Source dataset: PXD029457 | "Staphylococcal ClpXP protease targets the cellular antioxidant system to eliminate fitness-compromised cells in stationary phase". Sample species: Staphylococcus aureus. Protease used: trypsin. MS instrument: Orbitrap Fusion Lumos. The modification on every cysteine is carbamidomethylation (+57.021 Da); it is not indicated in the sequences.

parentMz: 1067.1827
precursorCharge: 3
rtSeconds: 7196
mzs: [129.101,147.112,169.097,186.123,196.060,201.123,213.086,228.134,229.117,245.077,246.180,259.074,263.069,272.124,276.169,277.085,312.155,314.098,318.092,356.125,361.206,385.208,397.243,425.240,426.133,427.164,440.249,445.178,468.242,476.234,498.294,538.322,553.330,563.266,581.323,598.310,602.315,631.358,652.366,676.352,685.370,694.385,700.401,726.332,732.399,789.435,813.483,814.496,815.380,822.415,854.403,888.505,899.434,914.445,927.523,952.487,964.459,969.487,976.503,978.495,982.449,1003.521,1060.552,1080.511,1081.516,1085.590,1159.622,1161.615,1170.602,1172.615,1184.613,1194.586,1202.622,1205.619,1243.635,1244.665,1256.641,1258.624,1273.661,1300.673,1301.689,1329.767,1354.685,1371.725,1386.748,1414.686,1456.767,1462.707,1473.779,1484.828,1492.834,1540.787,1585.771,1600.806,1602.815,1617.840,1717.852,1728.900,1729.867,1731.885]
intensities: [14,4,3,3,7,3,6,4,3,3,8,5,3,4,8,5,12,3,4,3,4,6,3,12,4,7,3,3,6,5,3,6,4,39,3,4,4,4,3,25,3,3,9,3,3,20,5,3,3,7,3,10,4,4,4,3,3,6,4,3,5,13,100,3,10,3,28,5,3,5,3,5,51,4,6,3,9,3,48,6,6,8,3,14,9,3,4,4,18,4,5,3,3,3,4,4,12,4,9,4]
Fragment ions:
| m/z | ion |
|---|---|
| 147.112 | y1 +K |
| 631.358 | y5 |
| 732.399 | y6 +T |
| 1202.622 | y10 |
| 1301.689 | y11 +V |
| 1729.867 | y15 |
| 277.085 | b2 +EM(ox) |
| 445.178 | b4 +PA |
| 129.101 | y1-H2O |
| 1184.613 | y10-H2O |
| 1540.787 | y13-H2O |
| 213.086 | b2-CH4SO |
| 259.074 | b2-H2O |
| 356.125 | b3-H2O |
| 427.164 | b4-H2O |
Proposed peptide: EM(ox)PALGEEEQQVINGEQVPELMTHLFSK, probability 90%
Modified residues: oxidation on M2
Theoretical neutral mass: 3198.5213 Da
Explained intensity: 16%
Source protein: Glutamate--tRNA ligase (gltX, P67021)
Protein positions: 390-417
Protein's organism: Staphylococcus aureus
Observed mass: 3198.526 Da
Stretches of unproven order: E1-M2, P3-A4, L5-I13, N14-Q17, P19-M22, H24-S27
Probably co-isolated: FKPDVIINTGSAGALDESLNVGDVLISDDVK, 3+, precursor 1067.89. Ions: y2 246.180, b2 276.169, y3 361.206, y4 476.234, y5 563.266, y6 676.352, b6 700.401, y7 789.435, b7 813.483, y8 888.505, b8 927.523, y10 1060.552, b10 1085.590, y11 1159.622, y12 1273.661, b14 1371.725, y13 1386.748, y14 1473.779, y15 1602.815, y16 1717.852